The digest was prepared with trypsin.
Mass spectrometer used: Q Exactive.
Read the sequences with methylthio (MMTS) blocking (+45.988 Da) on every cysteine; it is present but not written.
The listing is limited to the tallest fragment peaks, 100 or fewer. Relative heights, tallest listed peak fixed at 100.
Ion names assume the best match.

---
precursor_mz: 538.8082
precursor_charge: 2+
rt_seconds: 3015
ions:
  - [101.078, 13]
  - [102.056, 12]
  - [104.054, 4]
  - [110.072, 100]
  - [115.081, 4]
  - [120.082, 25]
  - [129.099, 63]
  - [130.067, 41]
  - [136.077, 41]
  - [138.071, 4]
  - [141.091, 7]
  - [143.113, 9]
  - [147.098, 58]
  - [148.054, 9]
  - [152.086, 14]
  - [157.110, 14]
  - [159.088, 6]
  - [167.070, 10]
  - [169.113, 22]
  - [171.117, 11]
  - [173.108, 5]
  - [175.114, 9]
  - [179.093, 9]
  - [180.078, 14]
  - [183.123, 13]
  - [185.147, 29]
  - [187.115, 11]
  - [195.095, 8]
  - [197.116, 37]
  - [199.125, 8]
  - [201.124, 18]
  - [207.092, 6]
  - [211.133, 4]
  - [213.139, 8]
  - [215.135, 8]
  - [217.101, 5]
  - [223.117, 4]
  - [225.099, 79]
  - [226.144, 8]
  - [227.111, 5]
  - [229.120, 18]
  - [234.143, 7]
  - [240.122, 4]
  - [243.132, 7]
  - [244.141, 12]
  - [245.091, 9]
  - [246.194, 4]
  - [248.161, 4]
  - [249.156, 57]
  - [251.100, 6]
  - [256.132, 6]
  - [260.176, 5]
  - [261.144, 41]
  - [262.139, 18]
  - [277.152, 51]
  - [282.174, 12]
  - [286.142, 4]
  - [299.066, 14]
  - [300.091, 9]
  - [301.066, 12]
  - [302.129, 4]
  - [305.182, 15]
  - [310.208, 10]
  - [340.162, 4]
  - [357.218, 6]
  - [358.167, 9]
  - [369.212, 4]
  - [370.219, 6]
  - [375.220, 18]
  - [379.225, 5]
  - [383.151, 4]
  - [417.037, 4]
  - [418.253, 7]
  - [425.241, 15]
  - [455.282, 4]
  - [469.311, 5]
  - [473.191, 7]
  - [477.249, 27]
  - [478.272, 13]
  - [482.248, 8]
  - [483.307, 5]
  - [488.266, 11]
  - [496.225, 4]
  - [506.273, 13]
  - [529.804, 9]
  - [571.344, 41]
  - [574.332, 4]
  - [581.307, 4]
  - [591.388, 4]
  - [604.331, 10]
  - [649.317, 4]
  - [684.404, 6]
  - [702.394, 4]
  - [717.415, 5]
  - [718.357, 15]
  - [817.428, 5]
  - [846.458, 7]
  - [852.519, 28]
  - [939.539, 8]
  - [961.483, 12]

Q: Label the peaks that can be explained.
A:
262.139 → y2 +DK
375.220 → y3 +L
571.344 → y5 +PV
852.519 → y8 +PAL
939.539 → y9 +S
225.099 → b2 +HS
506.273 → b5 +PAL
702.394 → b7 +PV
357.218 → y3-18
418.253 → y8-17^2+
488.266 → b5-18
529.804 → parent-18^2+
369.212 → internal SPAL
425.241 → internal PVLD
591.388 → internal PALPVL
110.072 → Imm-H

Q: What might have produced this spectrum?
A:
* HSPALPVLDK (confidence 0.95)

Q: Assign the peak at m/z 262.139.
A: The m/z 262.139 peak is y2, meaning the last 2 residues (DK), charge 1+.

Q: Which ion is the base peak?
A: At m/z 110.072: Imm-H, corresponding to the immonium ion of histidine.